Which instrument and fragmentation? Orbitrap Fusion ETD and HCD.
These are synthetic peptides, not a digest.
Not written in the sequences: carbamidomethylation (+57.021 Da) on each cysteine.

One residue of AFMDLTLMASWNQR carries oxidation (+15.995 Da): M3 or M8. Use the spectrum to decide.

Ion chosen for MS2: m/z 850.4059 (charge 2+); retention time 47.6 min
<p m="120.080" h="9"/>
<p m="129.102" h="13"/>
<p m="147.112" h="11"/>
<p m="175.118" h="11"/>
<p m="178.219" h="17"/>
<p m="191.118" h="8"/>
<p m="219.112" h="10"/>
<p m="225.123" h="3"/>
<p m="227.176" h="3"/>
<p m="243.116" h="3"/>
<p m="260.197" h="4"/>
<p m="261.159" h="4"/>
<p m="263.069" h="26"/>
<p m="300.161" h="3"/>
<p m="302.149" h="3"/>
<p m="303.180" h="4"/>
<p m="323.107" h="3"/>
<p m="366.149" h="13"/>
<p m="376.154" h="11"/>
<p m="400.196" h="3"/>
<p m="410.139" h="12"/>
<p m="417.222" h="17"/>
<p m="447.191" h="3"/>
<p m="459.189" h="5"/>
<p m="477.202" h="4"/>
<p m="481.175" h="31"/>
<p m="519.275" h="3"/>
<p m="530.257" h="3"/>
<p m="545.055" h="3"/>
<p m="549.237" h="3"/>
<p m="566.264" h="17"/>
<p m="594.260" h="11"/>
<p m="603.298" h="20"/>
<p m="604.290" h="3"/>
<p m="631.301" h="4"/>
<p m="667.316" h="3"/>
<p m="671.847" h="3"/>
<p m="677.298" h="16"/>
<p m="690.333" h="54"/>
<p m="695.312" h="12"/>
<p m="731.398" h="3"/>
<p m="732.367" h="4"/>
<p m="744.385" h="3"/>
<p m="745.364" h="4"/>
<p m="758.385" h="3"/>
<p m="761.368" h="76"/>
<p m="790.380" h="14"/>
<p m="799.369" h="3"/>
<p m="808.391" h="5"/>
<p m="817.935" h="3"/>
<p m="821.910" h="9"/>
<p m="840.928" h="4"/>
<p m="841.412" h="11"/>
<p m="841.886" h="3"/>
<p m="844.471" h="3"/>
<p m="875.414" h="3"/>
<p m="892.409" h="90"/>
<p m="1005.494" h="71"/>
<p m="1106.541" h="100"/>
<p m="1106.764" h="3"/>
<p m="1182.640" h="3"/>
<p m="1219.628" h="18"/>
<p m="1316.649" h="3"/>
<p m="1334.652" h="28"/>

For y7 at 892.409, y8 at 1005.494 and y9 at 1106.541, M3 gives a match and placement on M8 gives none. Assigned site M3: AFM[Oxidation]DLTLMASWNQR.

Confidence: 0.90
What each peak is: F immonium (120.080); y1 (175.118); a2 (191.118); b2 (219.112); internal M[Oxidation]D (263.069); b3-64 (302.149); y2 (303.180); b3 (366.149); internal M[Oxidation]DL (376.154); y3-17 (400.196); internal FM[Oxidation]D (410.139); y3 (417.222); internal M[Oxidation]DLT (477.202); b4 (481.175); b5-64 (530.257); a5 (566.264); b5 (594.260); y4 (603.298); b6-64 (631.301); a6 (667.316); b6-18 (677.298); y5 (690.333); b6 (695.312); b7-64 (744.385); y6 (761.368); b7-18 (790.380); b7 (808.391); precursor-17^2+ (841.886); y7 (892.409); y8 (1005.494); y9 (1106.541); y10 (1219.628); y11-18 (1316.649); y11 (1334.652)